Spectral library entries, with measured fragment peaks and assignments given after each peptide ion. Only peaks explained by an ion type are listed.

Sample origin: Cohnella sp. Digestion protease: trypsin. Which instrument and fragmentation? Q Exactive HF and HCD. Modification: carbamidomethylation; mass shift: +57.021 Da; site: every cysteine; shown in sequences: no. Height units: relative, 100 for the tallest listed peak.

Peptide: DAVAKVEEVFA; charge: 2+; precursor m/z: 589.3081
102.055 <3> (E immonium)
120.081 <100> (F immonium)
143.118 <2> (int(AV-CO))
159.077 <6> (a2)
171.114 <2> (int(AV))
187.071 <9> (b2)
200.140 <3> (int(AK))
237.124 <37> (y2)
286.140 <6> (b3)
357.178 <3> (b4)
567.316 <2> (b6-NH3)
584.341 <6> (b6)
713.385 <3> (b7)
842.423 <17> (b8)
923.483 <3> (b9-H2O)
941.491 <18> (b9)
Assignment confidence: firm, 99%

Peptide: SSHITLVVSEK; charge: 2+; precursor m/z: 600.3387
102.056 <40> (E immonium)
110.072 <68> (H immonium)
129.103 <85> (y1-H2O)
130.087 <30> (y1-NH3)
147.113 <69> (y1)
185.166 <14> (int(LV-CO))
213.161 <21> (int(LV))
251.151 <18> (int(HI))
258.146 <13> (y2-H2O)
294.121 <27> (b3-H2O)
312.131 <88> (b3)
363.189 <36> (y3)
379.714 <13> (y7-NH3++)
397.221 <14> (a4)
425.215 <30> (b4)
462.261 <15> (y4)
513.304 <100> (y9++)
526.264 <16> (b5)
556.821 <15> (y10++)
557.320 <15> (y10++ isotope)
591.326 <41> (prec-H2O++)
591.826 <44> (prec-NH3++)
775.458 <97> (y7)
888.538 <50> (y8)
Assignment confidence: firm, 99%

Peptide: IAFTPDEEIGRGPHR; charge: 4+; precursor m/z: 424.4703
102.056 <36> (E immonium)
110.072 <15> (H immonium)
120.081 <78> (F immonium)
157.134 <51> (a2)
175.120 <72> (y1)
185.129 <48> (b2)
340.192 <24> (y6++)
396.734 <49> (y7++)
421.547 <52> (y11+++)
461.256 <43> (y8++)
516.770 <22> (y9-H2O++)
525.776 <50> (y9++)
583.289 <38> (y10++)
622.815 <13> (y11-H2O++)
631.817 <100> (y11++)
682.340 <28> (y12++)
Assignment confidence: firm, 99%